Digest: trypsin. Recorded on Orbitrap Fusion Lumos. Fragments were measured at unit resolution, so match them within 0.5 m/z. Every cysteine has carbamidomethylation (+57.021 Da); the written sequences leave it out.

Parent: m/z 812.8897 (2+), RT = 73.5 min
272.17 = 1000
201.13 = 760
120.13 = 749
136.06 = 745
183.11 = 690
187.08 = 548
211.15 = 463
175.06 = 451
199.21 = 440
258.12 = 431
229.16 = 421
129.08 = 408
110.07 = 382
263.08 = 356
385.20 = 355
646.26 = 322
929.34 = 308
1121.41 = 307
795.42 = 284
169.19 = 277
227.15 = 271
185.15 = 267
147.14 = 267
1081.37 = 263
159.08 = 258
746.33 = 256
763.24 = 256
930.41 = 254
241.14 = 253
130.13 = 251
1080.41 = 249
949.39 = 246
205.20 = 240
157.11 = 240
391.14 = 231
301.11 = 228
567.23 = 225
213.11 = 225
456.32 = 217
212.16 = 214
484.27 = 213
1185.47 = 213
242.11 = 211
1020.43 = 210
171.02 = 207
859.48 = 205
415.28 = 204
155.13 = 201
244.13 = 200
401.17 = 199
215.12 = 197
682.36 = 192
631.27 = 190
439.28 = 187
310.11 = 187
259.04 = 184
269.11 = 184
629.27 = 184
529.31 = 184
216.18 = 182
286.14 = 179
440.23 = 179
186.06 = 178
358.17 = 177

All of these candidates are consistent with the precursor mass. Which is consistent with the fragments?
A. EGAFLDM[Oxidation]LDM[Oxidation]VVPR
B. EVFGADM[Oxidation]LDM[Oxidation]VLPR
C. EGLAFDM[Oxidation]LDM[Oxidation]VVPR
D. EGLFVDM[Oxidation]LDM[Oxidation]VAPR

Answer B: EVFGADM[Oxidation]LDM[Oxidation]VLPR.

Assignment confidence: firm, 99%
Fragment matches:
y2 272.17
a2 201.13
immonium F 120.13
b2-H2O 211.15
y1 175.06
b2 229.16
y3 385.20
y9 1121.41
y6 746.33
y1-H2O 157.11
y4 484.27
y7 859.48
y5 631.27
b3-H2O 358.17